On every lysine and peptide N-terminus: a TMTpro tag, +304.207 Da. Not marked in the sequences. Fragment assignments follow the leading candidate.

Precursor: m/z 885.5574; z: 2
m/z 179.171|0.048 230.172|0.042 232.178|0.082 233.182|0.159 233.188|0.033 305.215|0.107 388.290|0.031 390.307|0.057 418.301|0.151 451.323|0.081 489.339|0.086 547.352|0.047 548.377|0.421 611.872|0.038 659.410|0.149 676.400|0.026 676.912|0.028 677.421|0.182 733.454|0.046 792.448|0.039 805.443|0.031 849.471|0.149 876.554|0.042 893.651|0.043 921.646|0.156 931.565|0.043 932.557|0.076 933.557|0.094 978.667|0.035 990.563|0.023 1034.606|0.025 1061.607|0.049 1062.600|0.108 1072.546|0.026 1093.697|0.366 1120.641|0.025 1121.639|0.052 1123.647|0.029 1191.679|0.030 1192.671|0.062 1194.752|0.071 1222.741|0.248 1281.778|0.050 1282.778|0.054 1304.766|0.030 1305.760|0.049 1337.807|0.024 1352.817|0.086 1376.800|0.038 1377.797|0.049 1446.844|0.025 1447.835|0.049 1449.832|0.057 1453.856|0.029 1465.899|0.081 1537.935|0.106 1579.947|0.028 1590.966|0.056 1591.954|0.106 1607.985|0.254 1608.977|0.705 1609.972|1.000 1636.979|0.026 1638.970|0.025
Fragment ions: 451.323 = y_1 | 548.377 = y_2 | 677.421 = y_3 | 792.448 = y_4 | 849.471 = y_5 | 1281.778 = y_6 | 1352.817 = y_7 | 676.912 = y_7^2 | 418.301 = b_1 | 489.339 = b_2 | 921.646 = b_3 | 978.667 = b_4 | 1093.697 = b_5 | 547.352 = b_5^2 | 1222.741 = b_6 | 611.872 = b_6^2 | 659.410 = y_3-18 | 390.307 = a_1 | 893.651 = a_3 | 876.554 = precursor-18^2 | 676.400 = int(AKGD) | 305.215 = intact tag | 1282.778 = y_6 iso1
Proposed sequence: LAKGDEPK
Estimated probability: 99%
Molecular formula: C61[13C]21H139N13[15N]6O22; Calculated monoisotopic mass: 1769.0869 Da; Precursor mass error: +7.6 ppm; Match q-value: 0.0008; Order not shown by the fragments: none

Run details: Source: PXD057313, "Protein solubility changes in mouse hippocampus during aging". Organism: Mus musculus. Experimental condition: run type: fraction series; material: hippocampus; fraction: 9. Proteolysis was carried out with trypsin. Acquisition: HCD on Orbitrap Exploris 480.